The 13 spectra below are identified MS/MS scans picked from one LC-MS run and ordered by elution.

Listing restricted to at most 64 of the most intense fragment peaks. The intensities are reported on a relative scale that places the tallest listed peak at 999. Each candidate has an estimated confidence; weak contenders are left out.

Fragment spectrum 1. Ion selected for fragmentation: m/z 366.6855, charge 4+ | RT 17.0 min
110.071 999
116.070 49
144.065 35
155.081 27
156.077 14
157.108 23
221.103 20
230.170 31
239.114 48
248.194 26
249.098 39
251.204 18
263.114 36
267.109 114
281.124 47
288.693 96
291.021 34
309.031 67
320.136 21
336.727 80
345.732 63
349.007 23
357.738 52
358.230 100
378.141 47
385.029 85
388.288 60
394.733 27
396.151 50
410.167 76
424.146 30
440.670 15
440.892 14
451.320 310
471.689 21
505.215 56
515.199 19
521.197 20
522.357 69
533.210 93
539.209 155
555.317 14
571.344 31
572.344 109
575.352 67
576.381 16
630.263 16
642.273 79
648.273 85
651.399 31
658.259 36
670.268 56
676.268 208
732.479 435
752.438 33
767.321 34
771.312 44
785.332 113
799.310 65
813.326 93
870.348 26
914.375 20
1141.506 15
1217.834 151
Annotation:
  451.320 y1 +K(tmtpro)
  522.357 y2 +A
  651.399 y3 +E
  394.733 y4++ +H
  440.892 y8+++
  144.065 b1 +(ac)-T
  281.124 b2 +H
  410.167 b3 +E
  539.209 b4 +E
  676.268 b5 +H
  813.326 b6 +H
  471.689 b7++ +E
  263.114 b2-H2O
  521.197 b4-H2O
  658.259 b5-H2O
  116.070 a1
  648.273 a5
  785.332 a6
  239.114 internal HE-CO
  249.098 internal HE-H2O
  267.109 internal HE
  378.141 internal HEE-H2O
  396.151 internal HEE
  533.210 internal HEEH
  110.071 imm. H
Likeliest peptide: (ac)-THEEHHEAK(tmtpro)
Estimated probability: 99%
Molecular formula: C56[13C]7H95N17[15N]2O21
Precursor error: +0.2 ppm
Backbone bonds with an ion: 8 of 8
Stretches of unproven order: none

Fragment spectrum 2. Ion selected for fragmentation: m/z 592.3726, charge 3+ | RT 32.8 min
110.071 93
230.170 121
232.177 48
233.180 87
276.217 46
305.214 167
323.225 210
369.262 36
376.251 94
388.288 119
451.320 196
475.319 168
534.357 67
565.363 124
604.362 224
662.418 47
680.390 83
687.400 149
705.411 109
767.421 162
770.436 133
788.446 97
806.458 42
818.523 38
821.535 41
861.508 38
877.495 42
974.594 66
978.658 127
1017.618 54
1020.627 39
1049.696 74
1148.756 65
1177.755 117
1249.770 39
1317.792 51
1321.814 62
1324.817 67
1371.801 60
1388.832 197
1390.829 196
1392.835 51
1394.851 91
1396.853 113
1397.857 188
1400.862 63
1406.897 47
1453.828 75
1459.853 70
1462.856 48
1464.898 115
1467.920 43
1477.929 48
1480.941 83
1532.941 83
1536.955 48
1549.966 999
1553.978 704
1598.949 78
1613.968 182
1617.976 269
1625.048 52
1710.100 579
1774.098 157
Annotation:
  451.320 y1 +K(tmtpro)
  369.262 b1++ +(tmtpro)-K(tmtpro)
  978.658 b3 +LQ
  1049.696 b4 +A
  1177.755 b5 +Q
  534.357 y2-CH4SO
  662.418 y3-CH4SO
  861.508 y5-CH4SO
  974.594 y6-CH4SO
  305.214 intact tag
Likeliest peptide: (tmtpro)-K(tmtpro)LQAQM(ox)K(tmtpro)
Estimated probability: 90%
Molecular formula: C60[13C]21H142N14[15N]6O20S
Precursor error: +0.2 ppm
Backbone bonds with an ion: 5 of 6
Stretches of unproven order: L2-Q3
Apparently also in the isolation window: (tmtpro)-AVETTAQSDNK(tmtpro) [z=3] - b2 475.319, y2 565.363, b3 604.362, y3 680.390, b4 705.411, y4 767.421, b5 806.458, b6 877.495

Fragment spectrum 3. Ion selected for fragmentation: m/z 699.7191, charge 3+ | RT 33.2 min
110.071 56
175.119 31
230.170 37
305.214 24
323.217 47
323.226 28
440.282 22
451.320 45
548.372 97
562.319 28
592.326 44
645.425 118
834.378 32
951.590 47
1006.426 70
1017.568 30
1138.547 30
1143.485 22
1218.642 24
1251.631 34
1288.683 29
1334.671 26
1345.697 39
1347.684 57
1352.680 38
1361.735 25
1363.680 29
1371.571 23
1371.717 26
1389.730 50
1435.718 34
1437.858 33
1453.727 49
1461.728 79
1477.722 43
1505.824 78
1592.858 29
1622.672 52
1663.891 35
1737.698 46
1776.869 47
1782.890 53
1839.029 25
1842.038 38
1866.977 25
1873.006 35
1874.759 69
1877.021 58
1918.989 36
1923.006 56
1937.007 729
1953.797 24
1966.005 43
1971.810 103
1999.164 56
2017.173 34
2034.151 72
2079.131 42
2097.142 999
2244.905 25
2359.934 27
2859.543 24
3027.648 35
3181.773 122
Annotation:
  175.119 y1 +R
  951.590 y6
  1505.824 y12
  1592.858 y13 +S
  1663.891 y14 +A
  592.326 b3 +(tmtpro)-EAS
  2097.142 precursor
  305.214 intact tag
Likeliest peptide: (tmtpro)-EASPPSSADK(tmtpro)SGLSR
Estimated probability: 90%
Molecular formula: C76[13C]14H151N21[15N]4O31
Precursor error: -0.2 ppm
Backbone bonds with an ion: 5 of 14
Stretches of unproven order: P4-D9, K10-S14

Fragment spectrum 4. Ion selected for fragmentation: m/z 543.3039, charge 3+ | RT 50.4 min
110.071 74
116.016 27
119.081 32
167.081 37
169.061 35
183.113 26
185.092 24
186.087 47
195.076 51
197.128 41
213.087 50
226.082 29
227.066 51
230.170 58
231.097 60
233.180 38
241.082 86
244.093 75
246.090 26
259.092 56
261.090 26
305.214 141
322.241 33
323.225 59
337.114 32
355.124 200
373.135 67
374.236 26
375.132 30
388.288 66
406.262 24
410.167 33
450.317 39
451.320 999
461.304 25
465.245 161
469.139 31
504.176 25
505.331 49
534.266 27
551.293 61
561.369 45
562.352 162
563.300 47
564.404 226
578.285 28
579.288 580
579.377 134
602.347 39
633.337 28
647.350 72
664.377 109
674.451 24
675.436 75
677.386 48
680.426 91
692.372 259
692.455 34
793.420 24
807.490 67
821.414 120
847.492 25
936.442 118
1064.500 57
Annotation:
  451.320 y1 +K(tmtpro)
  564.404 y2 +I
  692.455 y3 +Q
  807.490 y4 +D
  465.245 b1 +(tmtpro)-C(cam)
  579.288 b2 +N
  692.372 b3 +L
  821.414 b4 +E
  936.442 b5 +D
  1064.500 b6 +Q
  674.451 y3-H2O
  675.436 y3-NH3
  551.293 a2
  664.377 a3
  793.420 a4
  244.093 internal DQ
  355.124 internal EDQ-H2O
  373.135 internal EDQ
  305.214 intact tag
Likeliest peptide: (tmtpro)-C(cam)NLEDQIK(tmtpro)
Estimated probability: 99%
Molecular formula: C57[13C]14H120N14[15N]4O22S
Precursor error: +0.1 ppm
Backbone bonds with an ion: 7 of 7
Stretches of unproven order: none

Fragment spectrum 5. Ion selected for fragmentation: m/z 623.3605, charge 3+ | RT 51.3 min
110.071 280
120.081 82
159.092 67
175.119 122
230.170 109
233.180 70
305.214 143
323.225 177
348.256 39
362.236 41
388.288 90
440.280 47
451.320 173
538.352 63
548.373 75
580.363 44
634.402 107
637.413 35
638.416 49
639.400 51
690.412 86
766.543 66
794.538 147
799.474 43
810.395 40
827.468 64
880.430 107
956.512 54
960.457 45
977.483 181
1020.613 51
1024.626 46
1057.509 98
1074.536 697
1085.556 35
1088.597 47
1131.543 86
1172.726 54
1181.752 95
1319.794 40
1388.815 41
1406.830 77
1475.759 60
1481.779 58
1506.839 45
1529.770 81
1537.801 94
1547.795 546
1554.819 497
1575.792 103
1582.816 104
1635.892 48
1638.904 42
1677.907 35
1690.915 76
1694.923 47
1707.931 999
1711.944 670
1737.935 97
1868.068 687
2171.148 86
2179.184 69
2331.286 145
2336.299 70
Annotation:
  175.119 y1 +R
  880.430 y7
  977.483 y8 +P
  1074.536 y9 +P
  1506.839 y10 +K(tmtpro)
  362.236 b1 +(tmtpro)-G
  794.538 b2 +K(tmtpro)
  1172.726 b6
  1319.794 b7 +F
  1406.830 b8 +S
  960.457 y8-NH3
  1057.509 y9-NH3
  1388.815 b8-H2O
  766.543 a2
  1868.068 precursor
  120.081 imm. F
  159.092 imm. W
  305.214 intact tag
Likeliest peptide: (tmtpro)-GK(tmtpro)PPPSFSWTR
Estimated probability: 99%
Molecular formula: C75[13C]14H136N18[15N]4O21
Precursor error: -0.3 ppm
Backbone bonds with an ion: 8 of 10
Stretches of unproven order: P5-S6, W9-T10

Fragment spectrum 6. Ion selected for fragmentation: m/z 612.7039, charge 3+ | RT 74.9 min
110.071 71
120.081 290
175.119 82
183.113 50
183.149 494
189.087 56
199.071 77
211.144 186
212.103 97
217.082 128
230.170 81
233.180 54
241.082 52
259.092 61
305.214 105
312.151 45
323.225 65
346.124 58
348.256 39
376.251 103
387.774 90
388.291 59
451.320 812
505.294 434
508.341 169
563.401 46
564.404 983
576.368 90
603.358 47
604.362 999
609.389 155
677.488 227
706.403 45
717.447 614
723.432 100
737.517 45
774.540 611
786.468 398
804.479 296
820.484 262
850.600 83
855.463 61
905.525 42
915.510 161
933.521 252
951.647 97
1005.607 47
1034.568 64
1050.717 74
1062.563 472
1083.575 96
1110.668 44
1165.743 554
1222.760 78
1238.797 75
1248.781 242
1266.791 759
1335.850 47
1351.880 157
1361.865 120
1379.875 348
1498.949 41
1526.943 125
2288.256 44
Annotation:
  451.320 y1 +K(tmtpro)
  564.404 y2 +L
  677.488 y3 +I
  774.540 y4 +P
  387.774 y4++
  376.251 b1 +(tmtpro)-A
  505.294 b2 +E
  604.362 b3 +V
  717.447 b4 +L
  804.479 b5 +S
  933.521 b6 +E
  1062.563 b7 +E
  786.468 b5-H2O
  915.510 b6-H2O
  348.256 a1
  576.368 a3
  905.525 a6
  1034.568 a7
  183.149 internal PI-CO
  189.087 internal SE-CO
  199.071 internal SE-H2O
  211.144 internal PI
  217.082 internal SE
  241.082 internal EE-H2O
  259.092 internal EE
  346.124 internal SEE
  305.214 intact tag
Likeliest peptide: (tmtpro)-AEVLSEEPILK(tmtpro)
Estimated probability: 99%
Molecular formula: C71[13C]14H144N14[15N]4O25
Precursor error: -0.1 ppm
Backbone bonds with an ion: 10 of 10
Stretches of unproven order: none

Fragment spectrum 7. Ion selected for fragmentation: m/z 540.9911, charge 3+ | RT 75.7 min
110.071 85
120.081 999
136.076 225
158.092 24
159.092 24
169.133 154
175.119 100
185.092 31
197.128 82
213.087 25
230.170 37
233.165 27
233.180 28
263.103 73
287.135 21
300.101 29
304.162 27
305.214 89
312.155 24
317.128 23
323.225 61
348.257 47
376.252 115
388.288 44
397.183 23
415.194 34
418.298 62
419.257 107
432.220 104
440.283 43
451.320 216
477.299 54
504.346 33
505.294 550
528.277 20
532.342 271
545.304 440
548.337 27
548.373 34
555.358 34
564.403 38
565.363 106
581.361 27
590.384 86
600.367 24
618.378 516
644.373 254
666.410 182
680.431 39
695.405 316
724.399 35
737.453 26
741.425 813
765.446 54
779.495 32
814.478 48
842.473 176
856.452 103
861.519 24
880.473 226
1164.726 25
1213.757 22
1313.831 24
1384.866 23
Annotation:
  451.320 y1 +K(tmtpro)
  565.363 y2 +N
  666.410 y3 +T
  779.495 y4 +L
  419.257 b1 +(tmtpro)-N
  532.342 b2 +L
  695.405 b3 +Y
  842.473 b4 +F
  548.337 y2-NH3
  504.346 a2
  814.478 a4
  120.081 imm. F
  136.076 imm. Y
  305.214 intact tag
Likeliest peptide: (tmtpro)-NLYFLTNK(tmtpro)
Estimated probability: 99%
Molecular formula: C64[13C]14H123N13[15N]4O19
Precursor error: -1.1 ppm
Backbone bonds with an ion: 7 of 7
Stretches of unproven order: none

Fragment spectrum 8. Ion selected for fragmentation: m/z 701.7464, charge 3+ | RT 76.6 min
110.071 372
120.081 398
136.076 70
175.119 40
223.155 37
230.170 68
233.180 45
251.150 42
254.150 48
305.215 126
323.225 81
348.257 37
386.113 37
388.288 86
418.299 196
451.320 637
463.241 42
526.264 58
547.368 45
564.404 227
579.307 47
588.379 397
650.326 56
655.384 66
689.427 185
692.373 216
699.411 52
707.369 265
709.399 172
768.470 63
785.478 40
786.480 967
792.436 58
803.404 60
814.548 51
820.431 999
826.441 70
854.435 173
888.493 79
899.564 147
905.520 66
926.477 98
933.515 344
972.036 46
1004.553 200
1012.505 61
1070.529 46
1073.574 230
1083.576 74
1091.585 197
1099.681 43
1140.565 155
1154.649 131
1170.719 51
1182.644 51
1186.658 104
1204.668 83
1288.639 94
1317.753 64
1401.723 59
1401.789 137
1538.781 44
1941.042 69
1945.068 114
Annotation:
  451.320 y1 +K(tmtpro)
  588.379 y2 +H
  689.427 y3 +T
  786.480 y4 +P
  899.564 y5 +L
  1099.681 y7 +SL
  1170.719 y8 +A
  418.299 b1 +(tmtpro)-L
  692.373 b3 +C(cam)N
  820.431 b4 +Q
  933.515 b5 +I
  1004.553 b6 +A
  1091.585 b7 +S
  1204.668 b8 +L
  1317.753 b9 +L
  768.470 y4-H2O
  803.404 b4-NH3
  1073.574 b7-H2O
  1186.658 b8-H2O
  792.436 a4
  905.520 a5
  110.071 imm. H
  305.215 intact tag
Likeliest peptide: (tmtpro)-LC(cam)NQIASLLPTHK(tmtpro)
Estimated probability: 99%
Molecular formula: C81[13C]14H161N21[15N]4O25S
Precursor error: +0.3 ppm
Backbone bonds with an ion: 11 of 12
Stretches of unproven order: C2-N3

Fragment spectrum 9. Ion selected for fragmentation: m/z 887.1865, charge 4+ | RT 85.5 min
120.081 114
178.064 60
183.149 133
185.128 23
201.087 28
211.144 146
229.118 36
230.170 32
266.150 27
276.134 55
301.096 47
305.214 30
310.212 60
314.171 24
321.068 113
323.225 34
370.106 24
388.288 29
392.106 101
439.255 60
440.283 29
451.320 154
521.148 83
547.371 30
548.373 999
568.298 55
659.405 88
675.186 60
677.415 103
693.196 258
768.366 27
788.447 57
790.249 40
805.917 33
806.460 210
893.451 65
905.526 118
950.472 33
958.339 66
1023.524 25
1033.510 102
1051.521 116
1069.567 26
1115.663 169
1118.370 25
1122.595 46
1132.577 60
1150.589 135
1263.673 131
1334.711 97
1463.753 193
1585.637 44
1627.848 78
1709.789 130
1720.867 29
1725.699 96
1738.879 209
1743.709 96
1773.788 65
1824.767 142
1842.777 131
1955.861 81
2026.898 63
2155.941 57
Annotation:
  451.320 y1 +K(tmtpro)
  548.373 y2 +P
  677.415 y3 +E
  806.460 y4 +E
  905.526 y5 +V
  1115.663 y7 +PL
  1585.637 b11
  1743.709 b13 +GT
  1842.777 b14 +V
  1955.861 b15 +L
  2026.898 b16 +A
  2155.941 b17 +E
  659.405 y3-H2O
  788.447 y4-H2O
  1725.699 b13-H2O
  1824.767 b14-H2O
  183.149 internal PL-CO
  185.128 internal LA
  201.087 internal AE
  211.144 internal PL
  229.118 internal VE
  266.150 internal PPA
  276.134 internal FQ
  310.212 internal PLV
  314.171 internal LAE
  439.255 internal PLVE
  568.298 internal PLVEE
  120.081 imm. F
  305.214 intact tag
Likeliest peptide: (tmtpro)-C(cam)C(cam)AEGDPPAC(cam)YGTVLAEFQPLVEEPK(tmtpro)
Estimated probability: 90%
Molecular formula: C143[13C]14H243N33[15N]4O49S3
Precursor error: -0.1 ppm
Backbone bonds with an ion: 12 of 25
Stretches of unproven order: C1-Y11, G12-T13, F18-Q19, P20-L21

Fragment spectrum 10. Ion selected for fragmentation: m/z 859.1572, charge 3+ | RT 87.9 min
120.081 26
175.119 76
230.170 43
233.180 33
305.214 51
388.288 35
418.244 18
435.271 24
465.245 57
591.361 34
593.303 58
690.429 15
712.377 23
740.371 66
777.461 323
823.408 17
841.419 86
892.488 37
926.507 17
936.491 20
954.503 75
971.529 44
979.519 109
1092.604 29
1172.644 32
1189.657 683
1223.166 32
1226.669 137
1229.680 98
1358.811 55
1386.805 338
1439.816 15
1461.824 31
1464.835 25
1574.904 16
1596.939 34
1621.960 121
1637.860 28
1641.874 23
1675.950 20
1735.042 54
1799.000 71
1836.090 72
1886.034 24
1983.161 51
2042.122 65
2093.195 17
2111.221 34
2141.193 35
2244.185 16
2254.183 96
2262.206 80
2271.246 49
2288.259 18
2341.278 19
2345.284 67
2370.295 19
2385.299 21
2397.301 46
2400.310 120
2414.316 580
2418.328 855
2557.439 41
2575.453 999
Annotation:
  175.119 y1 +R
  435.271 y3 +FL
  591.361 y5 +GV
  690.429 y6 +V
  777.461 y7 +S
  892.488 y8 +D
  979.519 y9 +S
  1092.604 y10 +I
  1189.657 y11 +P
  1621.960 y12 +K(tmtpro)
  1735.042 y13 +L
  1836.090 y14 +T
  1983.161 y15 +F
  2111.221 y16 +Q
  465.245 b1 +(tmtpro)-C(cam)
  593.303 b2 +Q
  740.371 b3 +F
  841.419 b4 +T
  954.503 b5 +L
  1386.805 b6 +K(tmtpro)
  1596.939 b8 +PI
  1799.000 b10 +SD
  1886.034 b11 +S
  2042.122 b13 +VG
  2141.193 b14 +V
  2288.259 b15 +F
  418.244 y3-NH3
  2093.195 y16-H2O
  823.408 b4-H2O
  936.491 b5-H2O
  2271.246 b15-NH3
  712.377 a3
  926.507 a5
  1358.811 a6
  2575.453 precursor
  120.081 imm. F
  305.214 intact tag
Likeliest peptide: (tmtpro)-C(cam)QFTLK(tmtpro)PISDSVGVFLR
Estimated probability: 99%
Molecular formula: C105[13C]14H193N25[15N]4O31S
Precursor error: +0.3 ppm
Backbone bonds with an ion: 16 of 16
Stretches of unproven order: none

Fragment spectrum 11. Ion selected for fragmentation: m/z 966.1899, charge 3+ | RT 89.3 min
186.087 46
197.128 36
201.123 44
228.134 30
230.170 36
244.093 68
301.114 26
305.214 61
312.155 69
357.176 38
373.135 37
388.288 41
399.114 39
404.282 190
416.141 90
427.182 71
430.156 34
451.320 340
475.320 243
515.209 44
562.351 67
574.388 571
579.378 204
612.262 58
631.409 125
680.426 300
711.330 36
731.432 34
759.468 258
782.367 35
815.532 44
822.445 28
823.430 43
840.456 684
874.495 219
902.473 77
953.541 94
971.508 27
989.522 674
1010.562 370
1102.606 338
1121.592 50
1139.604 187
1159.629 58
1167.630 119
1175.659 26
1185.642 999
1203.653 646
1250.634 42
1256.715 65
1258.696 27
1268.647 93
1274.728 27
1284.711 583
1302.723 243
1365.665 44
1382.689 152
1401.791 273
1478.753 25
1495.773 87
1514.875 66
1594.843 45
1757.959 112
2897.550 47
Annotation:
  451.320 y1 +K(tmtpro)
  579.378 y2 +Q
  680.426 y3 +T
  840.456 y4 +C(cam)
  953.541 y5 +I
  1010.562 y6 +G
  1139.604 y7 +E
  1268.647 y8 +E
  1382.689 y9 +N
  1495.773 y10 +L
  1594.843 y11 +V
  404.282 b1 +(tmtpro)-V
  475.320 b2 +A
  574.388 b3 +V
  631.409 b4 +G
  759.468 b5 +Q
  874.495 b6 +D
  989.522 b7 +D
  1102.606 b8 +L
  1203.653 b9 +T
  1302.723 b10 +V
  1401.791 b11 +V
  1514.875 b12 +L
  1757.959 b14 +NE
  562.351 y2-NH3
  822.445 y4-H2O
  823.430 y4-NH3
  1121.592 y7-H2O
  1250.634 y8-H2O
  1365.665 y9-NH3
  1478.753 y10-NH3
  971.508 b7-H2O
  1185.642 b9-H2O
  1284.711 b10-H2O
  1175.659 a9
  1274.728 a10
  186.087 internal GQ
  201.123 internal TV
  228.134 internal LN
  244.093 internal QD
  301.114 internal GQD
  357.176 internal LNE
  373.135 internal NEE
  416.141 internal GQDD
  430.156 internal NEEG
  305.214 intact tag
Likeliest peptide: (tmtpro)-VAVGQDDLTVVLNEEGIC(cam)TQK(tmtpro)
Estimated probability: 99%
Molecular formula: C112[13C]14H212N28[15N]4O42S
Precursor error: -1.0 ppm
Backbone bonds with an ion: 20 of 20
Stretches of unproven order: none

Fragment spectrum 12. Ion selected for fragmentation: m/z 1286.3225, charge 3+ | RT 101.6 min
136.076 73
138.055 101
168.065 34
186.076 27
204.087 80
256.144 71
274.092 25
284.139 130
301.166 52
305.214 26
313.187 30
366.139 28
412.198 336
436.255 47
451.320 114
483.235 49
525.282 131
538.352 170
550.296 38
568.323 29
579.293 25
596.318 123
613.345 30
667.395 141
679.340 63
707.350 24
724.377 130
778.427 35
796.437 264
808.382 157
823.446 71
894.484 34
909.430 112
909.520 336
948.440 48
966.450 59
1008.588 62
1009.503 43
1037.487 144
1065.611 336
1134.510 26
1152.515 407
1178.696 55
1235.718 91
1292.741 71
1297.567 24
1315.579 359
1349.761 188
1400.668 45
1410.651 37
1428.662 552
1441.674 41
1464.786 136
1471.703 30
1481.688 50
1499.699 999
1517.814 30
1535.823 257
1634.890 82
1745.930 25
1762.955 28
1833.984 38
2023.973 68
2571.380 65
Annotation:
  451.320 y1 +K(tmtpro)
  538.352 y2 +S
  667.395 y3 +E
  796.437 y4 +E
  909.520 y5 +I
  1008.588 y6 +V
  1065.611 y7 +G
  1178.696 y8 +L
  1235.718 y9 +G
  1292.741 y10 +G
  1349.761 y11 +G
  1464.786 y12 +D
  1535.823 y13 +A
  1634.890 y14 +V
  1762.955 y15 +Q
  1833.984 y16 +A
  436.255 b1 +(tmtpro)-M
  550.296 b2 +N
  679.340 b3 +E
  808.382 b4 +E
  909.430 b5 +T
  966.450 b6 +G
  1037.487 b7 +A
  1152.515 b8 +D
  1315.579 b9 +Y
  1428.662 b10 +L
  1499.699 b11 +A
  2023.973 b15
  778.427 y4-H2O
  724.377 y12-NH3++
  1517.814 y13-H2O
  1745.930 y15-NH3
  948.440 b6-H2O
  1134.510 b8-H2O
  1297.567 b9-H2O
  1410.651 b10-H2O
  1481.688 b11-H2O
  1400.668 a10
  1471.703 a11
  256.144 internal PW-CO
  284.139 internal PW
  313.187 internal QLA
  412.198 internal PWQ
  483.235 internal APWQ
  525.282 internal PWQL
  596.318 internal PWQLA
  136.076 imm. Y
  305.214 intact tag
Likeliest peptide: (tmtpro)-MNEETGADYLAPWQLAQVADGGGLGVIEESK(tmtpro)
Estimated probability: 99%
Molecular formula: C157[13C]14H268N38[15N]4O56S
Precursor error: -0.8 ppm
Backbone bonds with an ion: 27 of 30
Stretches of unproven order: P12-L15

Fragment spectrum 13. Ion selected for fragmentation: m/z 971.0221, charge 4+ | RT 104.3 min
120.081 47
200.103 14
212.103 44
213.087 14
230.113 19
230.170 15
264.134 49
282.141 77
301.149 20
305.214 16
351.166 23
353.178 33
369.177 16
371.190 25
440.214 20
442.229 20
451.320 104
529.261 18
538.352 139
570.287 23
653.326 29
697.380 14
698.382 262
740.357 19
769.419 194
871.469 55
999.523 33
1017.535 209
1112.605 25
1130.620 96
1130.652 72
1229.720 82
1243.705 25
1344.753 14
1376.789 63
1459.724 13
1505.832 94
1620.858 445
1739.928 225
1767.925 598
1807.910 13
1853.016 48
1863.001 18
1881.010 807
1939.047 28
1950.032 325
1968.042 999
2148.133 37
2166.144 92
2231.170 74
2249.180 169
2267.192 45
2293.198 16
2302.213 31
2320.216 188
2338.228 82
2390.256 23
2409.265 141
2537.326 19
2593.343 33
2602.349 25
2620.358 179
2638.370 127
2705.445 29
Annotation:
  451.320 y1 +K(tmtpro)
  538.352 y2 +S
  698.382 y3 +C(cam)
  769.419 y4 +A
  1017.535 y6 +FT
  1130.620 y7 +L
  1243.705 y8 +L
  1344.753 y9 +T
  1130.652 b4
  1229.720 b5 +V
  1376.789 b6 +F
  1505.832 b7 +E
  1620.858 b8 +D
  1767.925 b9 +F
  1881.010 b10 +I
  1968.042 b11 +S
  2166.144 b13 +PT
  2267.192 b14 +T
  2338.228 b15 +A
  2409.265 b16 +A
  2537.326 b17 +Q
  2638.370 b18 +T
  999.523 y6-H2O
  1112.605 y7-H2O
  1863.001 b10-H2O
  1950.032 b11-H2O
  2148.133 b13-H2O
  2249.180 b14-H2O
  2320.216 b15-H2O
  2620.358 b18-H2O
  1739.928 a9
  1853.016 a10
  200.103 internal AQ
  212.103 internal QT-H2O
  230.113 internal QT
  301.149 internal AQT
  371.190 internal PTTA
  442.229 internal PTTAA
  570.287 internal PTTAAQ
  120.081 imm. F
  305.214 intact tag
Likeliest peptide: (tmtpro)-MK(tmtpro)FDVFEDFISPTTAAQTLLFTAC(cam)SK(tmtpro)
Estimated probability: 99%
Molecular formula: C159[13C]21H281N33[15N]6O50S2
Precursor error: -0.5 ppm
Backbone bonds with an ion: 20 of 25
Stretches of unproven order: M1-D4, P12-T13, F21-T22

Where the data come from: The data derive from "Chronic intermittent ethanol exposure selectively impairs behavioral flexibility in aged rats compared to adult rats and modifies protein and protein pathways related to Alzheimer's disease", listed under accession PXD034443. Taxonomy: Rattus norvegicus. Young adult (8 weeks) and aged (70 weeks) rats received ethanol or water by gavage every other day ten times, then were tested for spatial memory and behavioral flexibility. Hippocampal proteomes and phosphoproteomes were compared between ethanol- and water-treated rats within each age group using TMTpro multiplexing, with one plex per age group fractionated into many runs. The protease used was trypsin. The mass spectrometer was Q Exactive HF.